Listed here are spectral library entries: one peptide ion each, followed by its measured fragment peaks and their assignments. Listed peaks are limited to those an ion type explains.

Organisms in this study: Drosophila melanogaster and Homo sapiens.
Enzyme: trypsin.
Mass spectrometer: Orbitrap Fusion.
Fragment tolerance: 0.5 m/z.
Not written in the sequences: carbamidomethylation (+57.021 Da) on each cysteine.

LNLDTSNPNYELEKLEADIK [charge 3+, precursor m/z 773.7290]
147.21	18	y1
211.27	20	b2-NH3
228.21	100	b2
260.30	47	y2
341.32	10	b3
375.27	10	y3
439.25	6	b4-NH3
446.31	11	y4
456.30	6	b4
575.32	9	y5
688.39	12	y6
781.60	86	y13++
816.45	9	y7 or b14++
838.68	25	y14++
882.12	27	y15++
932.68	41	y16++
981.18	10	y17-H2O++
990.15	53	y17++
1037.69	8	y18-H2O++
1046.71	37	y18++
1103.74	7	y19++
1187.58	7	y10
1188.53	6	y10 isotope
Confidence: firm

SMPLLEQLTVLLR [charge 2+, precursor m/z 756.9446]
175.08	45	y1
219.04	21	b2
316.07	25	b3
401.16	30	y3
411.07	24	b4-H2O
429.15	21	b4
601.26	36	y5
647.98	100	y11++
653.21	21	b6-H2O
714.29	44	y6
715.34	24	y6 isotope
842.40	34	y7
971.39	60	y8
972.46	26	y8 isotope
1084.55	62	y9
Confidence: firm

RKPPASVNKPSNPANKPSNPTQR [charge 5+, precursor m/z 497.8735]
129.06	100	a1
175.08	18	y1
275.83	19	b5++
285.15	23	b2
400.18	20	y7++
404.09	24	y3
464.19	27	y8++
494.30	53	prec-H2O^5
501.21	43	y4
502.02	18	y4 isotope
605.43	73	y11++
646.20	33	y18+++
702.20	21	y6
754.41	28	y14++
799.30	50	y7
800.29	24	y7 isotope
Confidence: firm

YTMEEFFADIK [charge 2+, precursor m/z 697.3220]
120.08	75	F immonium
129.05	37	y1-H2O
147.09	40	y1
237.10	100	a2
247.13	41	b2-H2O
260.16	49	y2
265.02	54	b2
375.12	35	y3
446.25	42	y4
593.27	31	y5
740.21	48	y6
869.31	50	y7
870.28	29	y7 isotope
998.38	68	y8
999.23	31	y8 isotope
1129.40	55	y9
1130.46	37	y9 isotope
Confidence: firm

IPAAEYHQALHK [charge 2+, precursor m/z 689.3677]
129.07	31	y1-H2O
136.17	16	Y immonium
183.14	12	a2
211.12	12	b2
284.20	21	y2
468.28	13	y4
549.02	14	y9++
632.84	100	y11++
733.62	25	y6
896.35	12	y7
981.28	15	b9
1167.48	12	y10
Confidence: firm